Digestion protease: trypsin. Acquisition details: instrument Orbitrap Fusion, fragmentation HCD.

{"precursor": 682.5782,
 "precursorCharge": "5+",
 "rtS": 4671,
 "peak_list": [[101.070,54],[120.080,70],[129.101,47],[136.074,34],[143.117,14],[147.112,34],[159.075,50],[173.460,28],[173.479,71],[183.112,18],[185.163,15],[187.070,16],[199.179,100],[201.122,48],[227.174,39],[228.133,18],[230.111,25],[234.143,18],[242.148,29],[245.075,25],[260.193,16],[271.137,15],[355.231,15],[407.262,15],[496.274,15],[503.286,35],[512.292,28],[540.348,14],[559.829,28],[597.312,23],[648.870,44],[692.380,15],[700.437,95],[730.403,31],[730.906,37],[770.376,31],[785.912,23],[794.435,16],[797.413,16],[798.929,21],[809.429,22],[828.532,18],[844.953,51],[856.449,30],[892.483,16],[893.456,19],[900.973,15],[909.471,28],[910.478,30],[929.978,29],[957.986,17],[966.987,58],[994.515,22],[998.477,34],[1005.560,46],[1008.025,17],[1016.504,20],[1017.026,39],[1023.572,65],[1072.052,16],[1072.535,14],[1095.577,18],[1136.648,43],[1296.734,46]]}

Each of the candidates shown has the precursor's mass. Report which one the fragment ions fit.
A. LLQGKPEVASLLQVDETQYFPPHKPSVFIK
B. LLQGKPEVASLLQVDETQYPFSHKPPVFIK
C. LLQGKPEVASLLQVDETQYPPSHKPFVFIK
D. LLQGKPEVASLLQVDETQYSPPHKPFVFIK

B: LLQGKPEVASLLQVDETQYPFSHKPPVFIK. Matched b and y fragment ions: 16 for A, 18 for B, 16 for C and 16 for D.

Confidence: 99%
Ion assignments: {"imm(Q)": 101.070, "imm(F)": 120.080, "y1-H2O": 129.101, "imm(Y)": 136.074, "y1": 147.112, "internal-AS": 159.075, "internal-SL-H2O": 183.112, "a2": 199.179, "internal-SL": 201.122, "b2": 227.174, "internal-QV": 228.133, "internal-TQ": 230.111, "internal-LQ": 242.148, "internal-DE": 245.075, "y2": 260.193, "b3": 355.231, "y3": 407.262, "b10-H2O 2+": 503.286, "b10 2+": 512.292, "b5": 540.348, "b11-H2O 2+": 559.829, "internal-PFSHK": 597.312, "y11 2+": 648.870, "y6": 700.437, "y12 2+": 730.403, "y12 2+ iso1": 730.906, "y13-NH3 2+": 785.912, "y13 2+": 794.435, "y7": 828.532, "y14 2+": 844.953, "y15-NH3 2+": 900.973, "y15 2+": 909.471, "y16-H2O 2+": 957.986, "y16 2+": 966.987, "b10-H2O": 1005.560, "b10": 1023.572, "y18-NH3 2+": 1072.052, "b11": 1136.648, "y11": 1296.734}